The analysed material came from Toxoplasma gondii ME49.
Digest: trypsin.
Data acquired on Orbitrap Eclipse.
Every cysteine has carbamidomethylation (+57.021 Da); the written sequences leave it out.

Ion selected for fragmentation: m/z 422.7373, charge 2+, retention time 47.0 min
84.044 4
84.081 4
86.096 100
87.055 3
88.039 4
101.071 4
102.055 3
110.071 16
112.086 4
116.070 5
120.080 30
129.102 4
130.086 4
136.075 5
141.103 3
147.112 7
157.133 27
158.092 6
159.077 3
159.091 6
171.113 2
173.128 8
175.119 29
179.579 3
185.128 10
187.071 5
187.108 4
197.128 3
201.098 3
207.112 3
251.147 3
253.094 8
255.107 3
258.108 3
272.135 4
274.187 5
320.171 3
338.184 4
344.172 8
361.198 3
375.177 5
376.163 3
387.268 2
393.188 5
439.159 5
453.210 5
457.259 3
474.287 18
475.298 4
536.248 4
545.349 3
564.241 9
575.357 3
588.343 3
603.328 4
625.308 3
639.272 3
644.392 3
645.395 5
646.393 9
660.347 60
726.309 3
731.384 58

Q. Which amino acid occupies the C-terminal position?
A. Arginine, symbol R.

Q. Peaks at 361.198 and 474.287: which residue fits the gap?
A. The gap is 113.089, which matches leucine or isoleucine (L/I), residue mass 113.084.

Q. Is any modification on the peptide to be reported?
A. None.

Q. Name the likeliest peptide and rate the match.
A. LAGELWR
Posterior probability: 0.99
Alternatives: nothing close

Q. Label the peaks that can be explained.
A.
  84.044 immonium E-H2O
  86.096 immonium L/I
  102.055 immonium E
  112.086 immonium R-NH3
  157.133 a2
  158.092 y1-NH3
  159.077 int. GE-CO
  159.091 immonium W
  175.119 y1
  185.128 b2
  187.071 int. GE
  258.108 int. AGE
  344.172 y2-NH3
  361.198 y2
  457.259 y3-NH3
  474.287 y3
  603.328 y4
  660.347 y5
  731.384 y6

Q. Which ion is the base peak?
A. m/z: 86.096 | Ion: immonium L/I | Description: the immonium ion of leucine or isoleucine

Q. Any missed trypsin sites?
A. No missed cleavages.

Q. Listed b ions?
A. b2.